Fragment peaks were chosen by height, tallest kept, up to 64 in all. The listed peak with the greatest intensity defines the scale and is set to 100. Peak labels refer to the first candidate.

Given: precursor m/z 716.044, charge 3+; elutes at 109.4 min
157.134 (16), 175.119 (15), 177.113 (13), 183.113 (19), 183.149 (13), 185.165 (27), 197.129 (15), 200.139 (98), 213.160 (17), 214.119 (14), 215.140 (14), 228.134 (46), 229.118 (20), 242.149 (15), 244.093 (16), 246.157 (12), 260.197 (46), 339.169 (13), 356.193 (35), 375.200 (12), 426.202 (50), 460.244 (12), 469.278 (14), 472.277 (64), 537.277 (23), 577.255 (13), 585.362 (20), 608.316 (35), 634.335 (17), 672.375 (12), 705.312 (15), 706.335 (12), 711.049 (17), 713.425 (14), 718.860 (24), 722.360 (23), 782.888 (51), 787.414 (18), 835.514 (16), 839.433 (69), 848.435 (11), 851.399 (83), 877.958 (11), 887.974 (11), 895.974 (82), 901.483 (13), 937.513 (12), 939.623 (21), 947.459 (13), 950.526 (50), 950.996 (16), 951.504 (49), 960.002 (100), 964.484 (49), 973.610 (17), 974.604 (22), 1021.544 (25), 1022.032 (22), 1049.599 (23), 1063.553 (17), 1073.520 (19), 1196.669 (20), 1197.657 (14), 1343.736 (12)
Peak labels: 175.119 = y1, 246.157 = y2, 375.200 = y3, 577.255 = y5, 705.312 = y6, 718.860 = y12²⁺, 782.888 = y13²⁺, 839.433 = y14²⁺, 895.974 = y15²⁺, 960.002 = y16²⁺, 228.134 = b2, 356.193 = b3, 469.278 = b4, 950.996 = b16²⁺, 947.459 = y8-H2O, 339.169 = b3-NH3, 877.958 = b15-NH3²⁺, 200.139 = a2, 242.149 = internal LQ
Top candidate: NLQLIQSIRDFLQSDEAR (0.99)
Mods: none | Theoretical neutral mass: 2145.1178 Da | Backbone bonds with an ion: 10 of 17 | From protein: E3 ubiquitin-protein ligase ZNF598 (ZNF598, Q86UK7) | Taxon: Homo sapiens | Measured neutral mass: 2145.110 Da | Order not fixed by the main ion series: N1-L2, S7-L12, S14-D15

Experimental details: The origin of the sample is Homo sapiens. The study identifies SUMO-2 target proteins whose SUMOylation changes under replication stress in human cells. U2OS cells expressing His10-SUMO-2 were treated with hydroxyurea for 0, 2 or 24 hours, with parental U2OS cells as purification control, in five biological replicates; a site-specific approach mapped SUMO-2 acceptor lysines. The sample: strain: U2OS; extract: His10-SUMO-2 conjugate purification (denaturing). Digested with trypsin. Fragmentation was done with HCD.